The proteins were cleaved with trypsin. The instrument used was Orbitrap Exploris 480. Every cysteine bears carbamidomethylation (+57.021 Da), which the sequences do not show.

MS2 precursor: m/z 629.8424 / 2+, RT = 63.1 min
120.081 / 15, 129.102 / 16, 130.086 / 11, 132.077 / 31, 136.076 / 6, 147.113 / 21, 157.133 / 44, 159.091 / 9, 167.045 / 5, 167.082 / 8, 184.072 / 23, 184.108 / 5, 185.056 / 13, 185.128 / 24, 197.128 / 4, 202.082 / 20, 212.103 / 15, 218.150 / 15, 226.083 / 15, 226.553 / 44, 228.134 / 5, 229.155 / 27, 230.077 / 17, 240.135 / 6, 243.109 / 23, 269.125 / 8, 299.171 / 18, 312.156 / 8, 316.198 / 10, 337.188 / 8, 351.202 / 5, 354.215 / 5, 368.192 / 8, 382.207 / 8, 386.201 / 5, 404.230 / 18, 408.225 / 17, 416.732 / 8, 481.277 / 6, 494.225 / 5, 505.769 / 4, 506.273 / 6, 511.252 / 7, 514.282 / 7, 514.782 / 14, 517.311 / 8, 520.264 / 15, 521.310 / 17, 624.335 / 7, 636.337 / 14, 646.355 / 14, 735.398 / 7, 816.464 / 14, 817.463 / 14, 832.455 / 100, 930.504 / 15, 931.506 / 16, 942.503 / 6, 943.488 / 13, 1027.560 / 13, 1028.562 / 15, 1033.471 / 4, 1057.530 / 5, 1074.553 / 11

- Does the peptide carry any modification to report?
  No, there is none to report.

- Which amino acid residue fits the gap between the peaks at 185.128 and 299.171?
  The step is 114.043; asparagine (N) has residue mass 114.043 and matches it.

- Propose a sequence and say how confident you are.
  ALNQPVDLGGFK
Assignment confidence: 0.99
Next best: none

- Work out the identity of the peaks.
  {"147.113": "y1 +K", "351.202": "y3 +GF", "408.225": "y4 +G", "521.310": "y5 +L", "636.337": "y6 +D", "735.398": "y7 +V", "832.455": "y8 +P", "416.732": "y8(2+)", "1074.553": "y10 +NQ", "185.128": "b2 +AL", "299.171": "b3 +N", "129.102": "y1-H2O", "130.086": "y1-NH3", "942.503": "y9-H2O", "943.488": "y9-NH3", "1057.530": "y10-NH3", "506.273": "b5-H2O", "157.133": "a2", "228.134": "int. LGG", "312.156": "int. PVD", "120.081": "F immonium"}

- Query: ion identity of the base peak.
  At m/z 832.455 the ion is y8, which denotes the last 8 residues (PVDLGGFK), charge 1+.

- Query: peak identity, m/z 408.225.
  The ion y4 accounts for m/z 408.225: the last 4 residues (GGFK), charge 1+.

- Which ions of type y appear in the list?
  y1, y3, y4, y5, y6, y7, y8 and y10.